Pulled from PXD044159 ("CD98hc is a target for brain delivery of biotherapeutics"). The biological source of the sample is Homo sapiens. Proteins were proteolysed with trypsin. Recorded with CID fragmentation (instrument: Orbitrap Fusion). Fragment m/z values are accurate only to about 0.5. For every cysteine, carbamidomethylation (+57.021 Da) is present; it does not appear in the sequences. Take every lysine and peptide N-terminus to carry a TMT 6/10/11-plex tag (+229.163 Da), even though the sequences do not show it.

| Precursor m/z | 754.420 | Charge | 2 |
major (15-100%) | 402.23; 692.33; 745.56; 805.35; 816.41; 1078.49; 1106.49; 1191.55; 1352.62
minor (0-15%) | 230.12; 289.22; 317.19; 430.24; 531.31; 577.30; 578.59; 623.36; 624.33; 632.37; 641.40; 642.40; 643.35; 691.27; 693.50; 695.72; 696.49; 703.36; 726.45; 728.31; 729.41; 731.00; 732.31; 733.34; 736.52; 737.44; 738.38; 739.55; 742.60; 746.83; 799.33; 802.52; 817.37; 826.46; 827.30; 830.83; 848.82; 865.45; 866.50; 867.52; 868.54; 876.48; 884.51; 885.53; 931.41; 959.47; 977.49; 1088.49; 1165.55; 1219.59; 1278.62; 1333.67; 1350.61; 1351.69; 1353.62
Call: SIFDIATELNR, secure
Elemental formula: C64[13C]4H111N16[15N]O21; Calculated mass: 1506.8245 Da; Bonds covered: 10 of 10; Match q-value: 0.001; Observed mass: 1506.825 Da; Termini: one end was not made by the enzyme; Order taken from the database: none
Peak annotations: b4+ at 692.33, y7+ at 816.41, p-H2O++ at 745.56, y9+ at 1078.49, y3+ or a2+ at 402.23, b8+ at 1106.49, b5+ at 805.35, y10+ at 1191.55, b6+ at 876.48, y6+ at 703.36, y8+ at 931.41, b2+ at 430.24, b1+ at 317.19, b3+ at 577.30, y7+ M+1 at 817.37, b7+ at 977.49, b10+ at 1333.67, b9+ at 1219.59, b8-H2O+ at 1088.49, y7-NH3+ at 799.33, y5+ at 632.37, b4+ M+1 at 693.50, y4+ at 531.31, b7-H2O+ at 959.47